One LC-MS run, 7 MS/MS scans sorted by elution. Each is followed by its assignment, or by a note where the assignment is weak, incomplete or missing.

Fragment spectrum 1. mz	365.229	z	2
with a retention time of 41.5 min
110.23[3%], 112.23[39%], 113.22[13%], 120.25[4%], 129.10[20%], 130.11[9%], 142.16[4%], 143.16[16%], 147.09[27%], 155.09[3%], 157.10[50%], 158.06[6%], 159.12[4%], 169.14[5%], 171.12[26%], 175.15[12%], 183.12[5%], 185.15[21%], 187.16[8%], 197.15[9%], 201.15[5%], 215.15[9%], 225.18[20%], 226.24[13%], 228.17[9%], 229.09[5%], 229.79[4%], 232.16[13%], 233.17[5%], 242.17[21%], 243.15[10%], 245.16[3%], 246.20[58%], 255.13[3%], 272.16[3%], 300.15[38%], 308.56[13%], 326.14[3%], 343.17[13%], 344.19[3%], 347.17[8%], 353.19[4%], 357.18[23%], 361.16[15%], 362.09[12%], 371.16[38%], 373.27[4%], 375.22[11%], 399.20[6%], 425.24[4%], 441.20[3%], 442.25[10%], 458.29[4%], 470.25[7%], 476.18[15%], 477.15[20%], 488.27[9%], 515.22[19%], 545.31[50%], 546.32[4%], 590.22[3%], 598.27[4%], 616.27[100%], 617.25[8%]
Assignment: IAGLEVK
ID confidence: 0.95
Mods: none; Cleavages seen: 6 of 6; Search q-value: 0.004
Peak labels:
110.23[3%] (?), 112.23[39%] (?), 113.22[13%] (?), 120.25[4%] (?), 129.10[20%] (y1-H2O), 130.11[9%] (?), 142.16[4%] (?), 143.16[16%] (?), 147.09[27%] (y1), 155.09[3%] (?), 157.10[50%] (a2), 158.06[6%] (?), 159.12[4%] (?), 169.14[5%] (?), 171.12[26%] (?), 175.15[12%] (?), 183.12[5%] (?), 185.15[21%] (b2), 187.16[8%] (?), 197.15[9%] (?), 201.15[5%] (?), 215.15[9%] (?), 225.18[20%] (?), 226.24[13%] (?), 228.17[9%] (y2-H2O), 229.09[5%] (?), 229.79[4%] (?), 232.16[13%] (?), 233.17[5%] (?), 242.17[21%] (b3), 243.15[10%] (?), 245.16[3%] (?), 246.20[58%] (y2), 255.13[3%] (?), 272.16[3%] (?), 300.15[38%] (?), 308.56[13%] (?), 326.14[3%] (?), 343.17[13%] (?), 344.19[3%] (?), 347.17[8%] (?), 353.19[4%] (?), 357.18[23%] (?), 361.16[15%] (?), 362.09[12%] (?), 371.16[38%] (?), 373.27[4%] (?), 375.22[11%] (y3), 399.20[6%] (?), 425.24[4%] (?), 441.20[3%] (?), 442.25[10%] (?), 458.29[4%] (?), 470.25[7%] (y4-H2O), 476.18[15%] (?), 477.15[20%] (?), 488.27[9%] (y4), 515.22[19%] (?), 545.31[50%] (y5), 546.32[4%] (y5 M+1), 590.22[3%] (?), 598.27[4%] (y6-H2O), 616.27[100%] (y6), 617.25[8%] (y6 M+1)

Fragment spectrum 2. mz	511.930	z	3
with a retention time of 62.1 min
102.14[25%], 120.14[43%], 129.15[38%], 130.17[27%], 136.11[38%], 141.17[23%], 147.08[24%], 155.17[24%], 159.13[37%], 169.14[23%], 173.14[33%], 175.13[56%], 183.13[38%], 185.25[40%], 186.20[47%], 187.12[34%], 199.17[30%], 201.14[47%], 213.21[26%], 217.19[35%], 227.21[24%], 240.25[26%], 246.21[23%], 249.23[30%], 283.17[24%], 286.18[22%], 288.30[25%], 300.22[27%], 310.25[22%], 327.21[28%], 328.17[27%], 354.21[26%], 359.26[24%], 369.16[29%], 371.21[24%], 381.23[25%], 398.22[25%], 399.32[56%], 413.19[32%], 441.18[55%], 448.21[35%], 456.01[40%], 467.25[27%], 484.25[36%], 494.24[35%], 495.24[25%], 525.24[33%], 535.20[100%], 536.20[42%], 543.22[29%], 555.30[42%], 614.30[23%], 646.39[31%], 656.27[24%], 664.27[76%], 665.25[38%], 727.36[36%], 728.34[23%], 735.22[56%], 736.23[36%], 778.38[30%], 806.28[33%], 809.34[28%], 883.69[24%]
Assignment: ADDKLIAAAESC[Carbamidomethyl]IR via the M+1 peak
ID confidence: 0.90
Mods: carbamidomethylation on C12; Cleavages seen: 8 of 13
Peak labels:
102.14[25%] (?), 120.14[43%] (?), 129.15[38%] (?), 130.17[27%] (?), 136.11[38%] (?), 141.17[23%] (?), 147.08[24%] (?), 155.17[24%] (?), 159.13[37%] (a2), 169.14[23%] (?), 173.14[33%] (?), 175.13[56%] (y1), 183.13[38%] (?), 185.25[40%] (?), 186.20[47%] (?), 187.12[34%] (?), 199.17[30%] (?), 201.14[47%] (?), 213.21[26%] (?), 217.19[35%] (?), 227.21[24%] (?), 240.25[26%] (?), 246.21[23%] (?), 249.23[30%] (?), 283.17[24%] (?), 286.18[22%] (?), 288.30[25%] (y2), 300.22[27%] (?), 310.25[22%] (?), 327.21[28%] (?), 328.17[27%] (?), 354.21[26%] (?), 359.26[24%] (?), 369.16[29%] (?), 371.21[24%] (?), 381.23[25%] (?), 398.22[25%] (?), 399.32[56%] (?), 413.19[32%] (?), 441.18[55%] (?), 448.21[35%] (y3), 456.01[40%] (?), 467.25[27%] (?), 484.25[36%] (?), 494.24[35%] (?), 495.24[25%] (?), 525.24[33%] (b5-H2O), 535.20[100%] (y4), 536.20[42%] (y4 M+1), 543.22[29%] (b5 or b11++), 555.30[42%] (?), 614.30[23%] (b12-H2O++), 646.39[31%] (?), 656.27[24%] (b6), 664.27[76%] (y5), 665.25[38%] (y5 M+1), 727.36[36%] (b7), 728.34[23%] (?), 735.22[56%] (y6), 736.23[36%] (?), 778.38[30%] (?), 806.28[33%] (y7), 809.34[28%] (?), 883.69[24%] (?)

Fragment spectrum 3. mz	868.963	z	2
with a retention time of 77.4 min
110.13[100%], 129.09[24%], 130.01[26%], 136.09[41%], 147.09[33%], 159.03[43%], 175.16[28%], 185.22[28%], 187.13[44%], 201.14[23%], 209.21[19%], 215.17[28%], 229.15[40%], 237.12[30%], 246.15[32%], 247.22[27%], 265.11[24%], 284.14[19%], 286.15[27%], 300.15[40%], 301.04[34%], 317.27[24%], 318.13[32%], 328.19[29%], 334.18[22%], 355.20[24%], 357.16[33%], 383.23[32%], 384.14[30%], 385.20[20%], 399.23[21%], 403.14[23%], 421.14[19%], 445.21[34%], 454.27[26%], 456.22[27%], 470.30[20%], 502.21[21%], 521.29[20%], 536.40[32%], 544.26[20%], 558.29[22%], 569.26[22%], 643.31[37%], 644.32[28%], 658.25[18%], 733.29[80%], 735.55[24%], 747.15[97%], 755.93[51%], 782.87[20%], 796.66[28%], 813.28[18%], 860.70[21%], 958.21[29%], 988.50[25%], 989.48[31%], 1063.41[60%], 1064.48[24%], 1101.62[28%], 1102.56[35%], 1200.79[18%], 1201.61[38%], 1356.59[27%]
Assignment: no reliable match

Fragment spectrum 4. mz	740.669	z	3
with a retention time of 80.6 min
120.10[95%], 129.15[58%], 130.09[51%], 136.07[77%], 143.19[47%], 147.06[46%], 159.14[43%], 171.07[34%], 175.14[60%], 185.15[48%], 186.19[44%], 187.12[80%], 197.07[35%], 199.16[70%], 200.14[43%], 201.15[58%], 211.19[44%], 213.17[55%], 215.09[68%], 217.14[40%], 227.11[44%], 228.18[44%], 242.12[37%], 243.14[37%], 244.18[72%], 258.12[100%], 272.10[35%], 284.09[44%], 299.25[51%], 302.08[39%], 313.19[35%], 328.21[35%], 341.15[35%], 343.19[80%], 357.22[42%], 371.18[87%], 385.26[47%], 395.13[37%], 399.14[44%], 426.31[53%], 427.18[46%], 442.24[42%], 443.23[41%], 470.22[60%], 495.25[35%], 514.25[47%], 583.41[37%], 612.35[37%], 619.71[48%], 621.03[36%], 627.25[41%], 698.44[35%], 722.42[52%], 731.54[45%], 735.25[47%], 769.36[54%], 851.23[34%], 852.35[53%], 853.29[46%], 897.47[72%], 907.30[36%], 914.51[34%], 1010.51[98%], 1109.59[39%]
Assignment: unassigned

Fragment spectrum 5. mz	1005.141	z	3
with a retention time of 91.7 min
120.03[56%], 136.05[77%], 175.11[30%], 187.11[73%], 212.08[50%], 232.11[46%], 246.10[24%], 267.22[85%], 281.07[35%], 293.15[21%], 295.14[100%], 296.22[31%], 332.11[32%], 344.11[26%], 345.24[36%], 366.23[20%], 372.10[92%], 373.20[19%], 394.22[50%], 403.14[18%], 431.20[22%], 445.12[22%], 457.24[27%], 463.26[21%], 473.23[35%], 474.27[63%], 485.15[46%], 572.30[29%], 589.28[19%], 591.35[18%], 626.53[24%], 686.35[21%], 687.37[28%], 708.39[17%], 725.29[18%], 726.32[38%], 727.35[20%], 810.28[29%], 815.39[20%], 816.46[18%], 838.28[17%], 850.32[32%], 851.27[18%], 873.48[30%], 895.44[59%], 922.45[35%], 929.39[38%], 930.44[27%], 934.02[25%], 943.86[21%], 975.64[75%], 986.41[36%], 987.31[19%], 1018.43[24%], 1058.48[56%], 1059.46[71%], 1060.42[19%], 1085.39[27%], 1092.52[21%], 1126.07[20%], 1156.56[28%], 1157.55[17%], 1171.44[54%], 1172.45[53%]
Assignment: MSEKNHTTPTPHDAAFRAMMETPSVAR
ID confidence: 0.90
Mods: none; Cleavages seen: 7 of 26; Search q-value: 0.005
Peak labels:
120.03[56%] (imm(F)), 136.05[77%] (?), 175.11[30%] (y1), 187.11[73%] (?), 212.08[50%] (?), 232.11[46%] (?), 246.10[24%] (y2), 267.22[85%] (?), 281.07[35%] (?), 293.15[21%] (?), 295.14[100%] (?), 296.22[31%] (?), 332.11[32%] (?), 344.11[26%] (?), 345.24[36%] (y3), 366.23[20%] (?), 372.10[92%] (?), 373.20[19%] (?), 394.22[50%] (?), 403.14[18%] (?), 431.20[22%] (?), 445.12[22%] (?), 457.24[27%] (?), 463.26[21%] (?), 473.23[35%] (?), 474.27[63%] (?), 485.15[46%] (?), 572.30[29%] (b5-H2O), 589.28[19%] (?), 591.35[18%] (?), 626.53[24%] (?), 686.35[21%] (?), 687.37[28%] (?), 708.39[17%] (?), 725.29[18%] (?), 726.32[38%] (?), 727.35[20%] (?), 810.28[29%] (b7-H2O or b15++), 815.39[20%] (?), 816.46[18%] (?), 838.28[17%] (?), 850.32[32%] (?), 851.27[18%] (?), 873.48[30%] (?), 895.44[59%] (y16++), 922.45[35%] (?), 929.39[38%] (b8), 930.44[27%] (b8 M+1), 934.02[25%] (?), 943.86[21%] (y17++), 975.64[75%] (?), 986.41[36%] (?), 987.31[19%] (?), 1018.43[24%] (?), 1058.48[56%] (?), 1059.46[71%] (?), 1060.42[19%] (?), 1085.39[27%] (?), 1092.52[21%] (y10), 1126.07[20%] (?), 1156.56[28%] (?), 1157.55[17%] (?), 1171.44[54%] (?), 1172.45[53%] (?)

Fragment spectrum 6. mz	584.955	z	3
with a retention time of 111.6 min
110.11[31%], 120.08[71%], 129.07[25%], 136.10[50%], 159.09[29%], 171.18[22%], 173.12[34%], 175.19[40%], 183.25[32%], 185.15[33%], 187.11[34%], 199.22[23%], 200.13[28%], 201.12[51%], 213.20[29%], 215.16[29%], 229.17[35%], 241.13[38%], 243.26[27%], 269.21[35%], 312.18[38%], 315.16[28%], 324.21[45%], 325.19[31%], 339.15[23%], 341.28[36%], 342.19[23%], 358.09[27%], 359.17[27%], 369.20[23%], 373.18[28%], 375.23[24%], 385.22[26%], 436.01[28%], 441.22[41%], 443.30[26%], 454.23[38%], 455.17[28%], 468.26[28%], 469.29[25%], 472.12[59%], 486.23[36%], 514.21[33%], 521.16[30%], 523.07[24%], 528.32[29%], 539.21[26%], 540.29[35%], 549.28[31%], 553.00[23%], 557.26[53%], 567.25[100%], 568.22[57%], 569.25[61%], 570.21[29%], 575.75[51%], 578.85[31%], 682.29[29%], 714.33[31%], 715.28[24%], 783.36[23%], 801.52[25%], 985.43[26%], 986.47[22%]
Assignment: no confident match

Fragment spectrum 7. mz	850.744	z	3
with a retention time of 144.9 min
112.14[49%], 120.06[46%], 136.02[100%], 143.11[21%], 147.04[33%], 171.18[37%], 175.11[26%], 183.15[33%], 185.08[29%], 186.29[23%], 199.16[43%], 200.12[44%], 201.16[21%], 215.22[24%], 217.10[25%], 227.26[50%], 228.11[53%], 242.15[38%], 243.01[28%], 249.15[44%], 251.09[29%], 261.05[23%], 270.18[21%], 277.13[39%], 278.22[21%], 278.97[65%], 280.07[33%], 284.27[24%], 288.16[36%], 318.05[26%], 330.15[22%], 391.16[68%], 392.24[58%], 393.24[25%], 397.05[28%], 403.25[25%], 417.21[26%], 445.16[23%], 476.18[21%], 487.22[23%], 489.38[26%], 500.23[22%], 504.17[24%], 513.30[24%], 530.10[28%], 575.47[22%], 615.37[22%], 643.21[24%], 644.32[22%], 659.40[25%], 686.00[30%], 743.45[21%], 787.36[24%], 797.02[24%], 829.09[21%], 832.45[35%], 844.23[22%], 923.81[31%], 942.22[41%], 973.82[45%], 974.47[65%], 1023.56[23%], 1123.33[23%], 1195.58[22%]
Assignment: none found

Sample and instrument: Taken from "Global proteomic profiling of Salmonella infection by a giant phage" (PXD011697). This sample is of Salmonella phage SPN3US origin. Sample conditions: material: cells; medium: M9CA medium with glucose. Proteolytic enzyme: trypsin. Spectra were acquired on Orbitrap Fusion Lumos. The fragment scans are low resolution (about ±0.5 m/z).